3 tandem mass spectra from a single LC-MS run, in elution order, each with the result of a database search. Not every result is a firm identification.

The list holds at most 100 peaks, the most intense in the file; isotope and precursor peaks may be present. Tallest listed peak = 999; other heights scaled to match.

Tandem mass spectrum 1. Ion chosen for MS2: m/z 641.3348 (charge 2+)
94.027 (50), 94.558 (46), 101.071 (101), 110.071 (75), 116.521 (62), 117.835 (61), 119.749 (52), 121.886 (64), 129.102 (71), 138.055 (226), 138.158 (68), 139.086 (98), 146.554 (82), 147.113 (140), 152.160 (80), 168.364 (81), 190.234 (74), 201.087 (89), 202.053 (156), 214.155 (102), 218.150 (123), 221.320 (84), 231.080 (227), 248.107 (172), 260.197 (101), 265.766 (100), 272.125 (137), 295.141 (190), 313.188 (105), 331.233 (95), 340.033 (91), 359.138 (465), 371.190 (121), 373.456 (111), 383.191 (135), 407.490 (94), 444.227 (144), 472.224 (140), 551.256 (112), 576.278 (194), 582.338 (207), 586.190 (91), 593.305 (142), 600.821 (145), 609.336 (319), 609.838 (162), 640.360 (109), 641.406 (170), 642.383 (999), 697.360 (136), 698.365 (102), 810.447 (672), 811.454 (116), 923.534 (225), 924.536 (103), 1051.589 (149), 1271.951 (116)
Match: (+27.99)-AMQIIDNHLAK
Reliability: 0.90
Assignments:
147.113  y1
218.150  y2
331.233  y3
582.338  y5
697.360  y6
810.447  y7
923.534  y8
1051.589  y9
231.080  b2
359.138  b3
472.224  b4
129.102  y1-H2O
444.227  a4
101.071  imm. Q
110.071  imm. H
698.365  y6 isotope
811.454  y7 isotope
924.536  y8 isotope

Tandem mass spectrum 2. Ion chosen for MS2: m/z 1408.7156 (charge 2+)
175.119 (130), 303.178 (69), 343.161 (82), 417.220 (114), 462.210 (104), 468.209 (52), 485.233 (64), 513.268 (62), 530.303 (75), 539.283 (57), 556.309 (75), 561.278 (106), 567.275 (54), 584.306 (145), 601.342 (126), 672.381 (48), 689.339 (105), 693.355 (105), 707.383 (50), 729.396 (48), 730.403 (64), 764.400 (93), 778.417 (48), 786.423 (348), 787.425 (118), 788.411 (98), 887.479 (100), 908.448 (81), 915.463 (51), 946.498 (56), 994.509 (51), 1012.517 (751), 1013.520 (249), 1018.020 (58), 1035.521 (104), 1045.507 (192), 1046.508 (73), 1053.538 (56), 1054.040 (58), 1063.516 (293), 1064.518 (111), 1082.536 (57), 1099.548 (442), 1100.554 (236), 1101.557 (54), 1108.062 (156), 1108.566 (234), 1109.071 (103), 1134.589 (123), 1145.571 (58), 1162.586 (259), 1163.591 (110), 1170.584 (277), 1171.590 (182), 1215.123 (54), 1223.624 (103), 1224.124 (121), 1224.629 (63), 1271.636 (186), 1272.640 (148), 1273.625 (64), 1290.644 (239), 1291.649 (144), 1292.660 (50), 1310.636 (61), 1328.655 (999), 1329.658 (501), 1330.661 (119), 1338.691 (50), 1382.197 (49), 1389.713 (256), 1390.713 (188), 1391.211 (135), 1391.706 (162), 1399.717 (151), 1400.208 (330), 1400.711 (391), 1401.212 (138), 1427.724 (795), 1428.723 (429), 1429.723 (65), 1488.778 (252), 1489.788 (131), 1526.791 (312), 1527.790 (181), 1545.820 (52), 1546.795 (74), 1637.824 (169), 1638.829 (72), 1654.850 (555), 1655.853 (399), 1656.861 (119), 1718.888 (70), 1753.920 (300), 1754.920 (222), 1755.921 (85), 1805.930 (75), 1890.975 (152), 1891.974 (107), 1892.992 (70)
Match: unknown

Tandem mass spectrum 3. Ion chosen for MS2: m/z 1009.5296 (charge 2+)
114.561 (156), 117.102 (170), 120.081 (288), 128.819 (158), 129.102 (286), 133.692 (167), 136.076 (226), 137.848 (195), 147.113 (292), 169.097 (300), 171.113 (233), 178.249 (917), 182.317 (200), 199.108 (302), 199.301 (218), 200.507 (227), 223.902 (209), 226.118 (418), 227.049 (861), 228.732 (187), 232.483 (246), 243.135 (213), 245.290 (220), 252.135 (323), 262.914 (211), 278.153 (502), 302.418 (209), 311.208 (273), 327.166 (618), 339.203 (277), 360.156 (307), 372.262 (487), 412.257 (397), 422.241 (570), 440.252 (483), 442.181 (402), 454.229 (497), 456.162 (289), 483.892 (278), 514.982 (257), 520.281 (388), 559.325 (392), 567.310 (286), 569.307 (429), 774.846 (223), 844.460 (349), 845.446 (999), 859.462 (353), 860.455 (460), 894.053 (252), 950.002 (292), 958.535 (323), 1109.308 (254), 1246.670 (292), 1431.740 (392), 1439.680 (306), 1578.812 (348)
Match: TPAGLFTEVELP(+15.99)INEIMK
Reliability: 0.30
Other candidates: TPAGLFTEVELPINEIM(+15.99)K, 0.05
The site of the modification is ambiguous.
Assignments (top candidate):
147.113  y1
278.153  y2
520.281  y4
860.455  y7
1431.740  y12
1578.812  y13
199.108  b2
327.166  b4
440.252  b5
129.102  y1-H2O
950.002  y17-H2O++
252.135  b3-H2O
422.241  b5-H2O
569.307  b6-H2O
171.113  a2
412.257  a5
226.118  int PAG
339.203  int PAGL
120.081  imm. F

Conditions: Origin (species): Prevotella intermedia ATCC 25611 = DSM 20706. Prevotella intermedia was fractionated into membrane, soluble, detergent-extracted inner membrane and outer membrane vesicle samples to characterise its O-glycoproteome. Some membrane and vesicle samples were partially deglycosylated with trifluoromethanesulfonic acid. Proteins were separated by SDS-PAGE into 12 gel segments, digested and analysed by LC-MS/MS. Conditions of this sample: strain: ATCC 25611. Cleaved with trypsin. Instrument used: Orbitrap Fusion Lumos.